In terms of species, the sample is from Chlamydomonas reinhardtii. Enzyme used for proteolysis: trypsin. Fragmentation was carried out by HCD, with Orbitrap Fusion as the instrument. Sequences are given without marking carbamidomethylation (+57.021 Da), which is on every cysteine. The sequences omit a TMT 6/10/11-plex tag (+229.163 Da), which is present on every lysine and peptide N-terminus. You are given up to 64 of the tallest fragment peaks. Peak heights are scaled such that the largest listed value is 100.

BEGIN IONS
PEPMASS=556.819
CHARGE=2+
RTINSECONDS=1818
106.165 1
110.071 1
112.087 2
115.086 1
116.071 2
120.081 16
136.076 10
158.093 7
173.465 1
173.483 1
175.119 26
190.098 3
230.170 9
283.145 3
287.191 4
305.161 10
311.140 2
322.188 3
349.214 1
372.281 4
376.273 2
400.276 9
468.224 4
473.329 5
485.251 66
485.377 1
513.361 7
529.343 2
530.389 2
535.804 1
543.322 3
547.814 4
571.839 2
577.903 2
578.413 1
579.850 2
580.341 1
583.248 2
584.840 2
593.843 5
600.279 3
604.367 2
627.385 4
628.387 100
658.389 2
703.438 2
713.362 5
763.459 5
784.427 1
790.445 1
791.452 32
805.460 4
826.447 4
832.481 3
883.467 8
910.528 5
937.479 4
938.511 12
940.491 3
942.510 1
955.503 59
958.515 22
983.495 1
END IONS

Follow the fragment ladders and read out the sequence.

The precursor ion at m/z 556.819 carries charge 2+, so its neutral mass is 1111.623 Da.

y series, reading in from the C-terminus, initial value water plus a proton (19.018):
y1 175.119: +156.101 = R
y2 322.188: +147.069 = F
y3 485.251: +163.063 = Y
y4 600.279: +115.028 = D
y5 713.362: +113.083 = L/I
y6 826.447: +113.085 = L/I
Interval from the last y ion to the full peptide (MH+): 286.18 = G with the terminal +229.16

b ladder, read from the N-terminal end, beginning with a proton (1.007):
b1 287.191: +286.184 = G with the terminal +229.16
b2 400.276: +113.085 = L/I
b3 513.361: +113.085 = L/I
b4 628.387: +115.026 = D
b5 791.452: +163.065 = Y
b6 938.511: +147.059 = F
Final b -> MH+ less water: 156.11 = R

Calculated mass 1111.623 Da; matched peptide GLLDYFR. The steps do not tell L from I, so the letters chosen there are not shown by the ladders.

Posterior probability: 0.99
Interpreted peaks: 112.087 is immonium R-NH3; 120.081 is immonium F; 136.076 is immonium Y; 158.093 is y1-NH3; 175.119 is y1; 230.170 is whole tag; 283.145 is int. YF-CO; 287.191 is b1; 305.161 is y2-NH3; 311.140 is int. YF; 322.188 is y2; 372.281 is a2; 400.276 is b2; 468.224 is y3-NH3; 485.251 is y3; 513.361 is b3; 547.814 is prec-H2O 2+; 583.248 is y4-NH3; 600.279 is y4; 628.387 is b4; 713.362 is y5; 763.459 is a5; 791.452 is b5; 826.447 is y6; 910.528 is a6; 938.511 is b6